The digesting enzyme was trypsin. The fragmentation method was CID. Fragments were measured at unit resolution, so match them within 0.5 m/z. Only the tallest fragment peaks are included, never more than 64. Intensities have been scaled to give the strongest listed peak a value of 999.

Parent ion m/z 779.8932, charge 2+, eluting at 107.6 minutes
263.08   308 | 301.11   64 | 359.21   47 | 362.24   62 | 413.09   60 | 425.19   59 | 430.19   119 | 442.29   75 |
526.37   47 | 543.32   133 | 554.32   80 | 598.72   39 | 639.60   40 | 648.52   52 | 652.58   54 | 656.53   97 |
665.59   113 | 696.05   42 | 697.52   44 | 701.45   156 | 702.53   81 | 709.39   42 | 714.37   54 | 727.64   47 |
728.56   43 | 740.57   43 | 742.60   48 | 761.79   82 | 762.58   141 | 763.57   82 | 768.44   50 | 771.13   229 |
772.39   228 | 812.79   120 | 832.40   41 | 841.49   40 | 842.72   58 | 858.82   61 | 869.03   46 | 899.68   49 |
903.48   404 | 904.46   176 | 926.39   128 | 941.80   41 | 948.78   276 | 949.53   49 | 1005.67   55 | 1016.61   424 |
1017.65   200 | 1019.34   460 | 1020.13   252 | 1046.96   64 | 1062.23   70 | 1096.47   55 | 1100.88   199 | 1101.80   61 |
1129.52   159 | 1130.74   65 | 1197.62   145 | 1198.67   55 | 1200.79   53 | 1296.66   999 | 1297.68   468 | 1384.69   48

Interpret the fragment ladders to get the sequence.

In neutral form, the 2+ precursor at m/z 779.8932 has a mass of 1557.772 Da.

The y series goes from the C-terminus, and its starting value is water plus a proton (19.018):
y? 425.19: +406.17 = an unread stretch
y? 554.32: +129.13 = E
y? 701.45: +147.13 = F
y? 772.39: +70.94 = A
y? 903.48: +131.09 = M
y? 1016.61: +113.13 = L/I
y? 1129.52: +112.91 = L/I
y? 1200.79: +71.27 = A
What is left from the last y ion to MH+: 357.99 = an unread stretch

b series, read from the N-terminus, starting from a proton (1.007):
b? 359.21: +358.20 = an unread stretch
b? 430.19: +70.98 = A
b? 543.32: +113.13 = L/I
b? 1005.67: +462.35 = an unread stretch
b? 1384.69: +379.02 = an unread stretch
Remaining mass between the last b ion and MH+ - H2O: 156.08 = R

b 1384.69 plus y 425.19 differs from the neutral mass plus two protons by 250.09 = possibly H + L/I, or S + Y

Putting the steps together: <gap 358.20>ALLMAFE<gap 250.09>R. This is not a full sequence. Mass does not tell L from I, so L stands for either.

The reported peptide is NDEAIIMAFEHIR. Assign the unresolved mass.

358.20: NDE, 358.112 by calculation
250.09: HI, 250.143 by calculation
The whole peptide comes to 1557.761 Da, against 1557.772 measured.

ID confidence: 0.90
Peak labels:
b3 359.21
b4-NH3 413.09
y3 425.19
b4 430.19
b5-NH3 526.37
b5 543.32
y4 554.32
y11-H2O^2 or b6 656.53
y11^2 665.59
y5 701.45
y5 iso1 702.53
precursor-H2O^2 771.13
y6 772.39
b8-NH3 841.49
y7 903.48
y7 iso1 904.46
b9 1005.67
y8 1016.61
y8 iso1 1017.65
y9 1129.52
y10 1200.79
b12 1384.69